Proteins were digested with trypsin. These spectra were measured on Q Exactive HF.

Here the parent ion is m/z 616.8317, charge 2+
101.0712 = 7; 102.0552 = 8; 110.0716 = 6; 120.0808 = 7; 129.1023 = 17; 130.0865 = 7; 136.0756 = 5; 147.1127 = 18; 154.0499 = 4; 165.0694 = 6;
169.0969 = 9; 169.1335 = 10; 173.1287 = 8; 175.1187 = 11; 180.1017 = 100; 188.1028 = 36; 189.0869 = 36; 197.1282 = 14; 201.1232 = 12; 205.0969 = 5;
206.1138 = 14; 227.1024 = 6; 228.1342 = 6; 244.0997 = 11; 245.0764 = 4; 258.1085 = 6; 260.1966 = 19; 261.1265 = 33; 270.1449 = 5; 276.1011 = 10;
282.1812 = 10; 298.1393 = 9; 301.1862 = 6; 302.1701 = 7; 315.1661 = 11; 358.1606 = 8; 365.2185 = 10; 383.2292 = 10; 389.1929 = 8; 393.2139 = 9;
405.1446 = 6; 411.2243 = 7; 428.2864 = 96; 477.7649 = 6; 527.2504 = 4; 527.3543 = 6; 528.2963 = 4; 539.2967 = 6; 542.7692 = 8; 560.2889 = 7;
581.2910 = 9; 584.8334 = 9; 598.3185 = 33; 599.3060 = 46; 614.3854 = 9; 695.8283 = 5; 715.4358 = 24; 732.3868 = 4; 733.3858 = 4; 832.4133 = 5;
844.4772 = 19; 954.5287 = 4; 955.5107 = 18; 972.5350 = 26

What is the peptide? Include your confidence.
IM[+15.9949]QETSVPALK
Estimated confidence: 99%

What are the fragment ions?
[(147.1127, "y1"), (260.1966, "y2"), (428.2864, "y4"), (527.3543, "y5"), (614.3854, "y6"), (715.4358, "y7"), (844.4772, "y8"), (972.5350, "y9"), (560.2889, "y10^2+"), (261.1265, "b2"), (129.1023, "y1-18"), (130.0865, "y1-17"), (954.5287, "y9-18"), (955.5107, "y9-17"), (477.7649, "y9-18^2+"), (197.1282, "b2-64"), (584.8334, "p-64^2+"), (282.1812, "internal PAL"), (405.1446, "internal M[+15.9949]QE"), (101.0712, "immonium Q"), (102.0552, "immonium E")]